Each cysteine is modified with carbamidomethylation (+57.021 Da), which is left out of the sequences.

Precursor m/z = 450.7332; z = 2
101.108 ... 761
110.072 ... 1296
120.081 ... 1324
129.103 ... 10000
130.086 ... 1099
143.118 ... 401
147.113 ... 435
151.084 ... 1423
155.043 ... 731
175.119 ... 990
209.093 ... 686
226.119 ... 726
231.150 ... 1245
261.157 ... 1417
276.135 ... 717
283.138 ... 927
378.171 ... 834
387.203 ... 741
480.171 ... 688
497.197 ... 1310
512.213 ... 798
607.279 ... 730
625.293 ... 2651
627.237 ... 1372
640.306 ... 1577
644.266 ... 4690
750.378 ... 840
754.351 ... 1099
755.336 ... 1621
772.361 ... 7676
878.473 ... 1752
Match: KFQVDNK + a sodium ion in place of a proton (+21.982 Da) (site open) (confidence 0.90)
Protein match: Alpha-2-macroglobulin (A2M, F6RI47) | Residues: 1291-1297
Peak assignments: 147.113 -> y1 | 261.157 -> y2 | 625.293 -> y5 | 772.361 -> y6 | 640.306 -> b5 | 754.351 -> b6 | 129.103 -> y1-H2O | 130.086 -> y1-NH3 | 607.279 -> y5-H2O | 755.336 -> y6-NH3 | 378.171 -> y6-NH3^2 | 387.203 -> b3-NH3 | 101.108 -> a1 | 276.135 -> int FQ | 512.213 -> int FQVD(+21.98) | 120.081 -> imm(F)

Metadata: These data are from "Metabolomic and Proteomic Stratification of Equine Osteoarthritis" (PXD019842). Sample: Equus caballus. Proteolysis was carried out with trypsin. Data were collected on Q Exactive.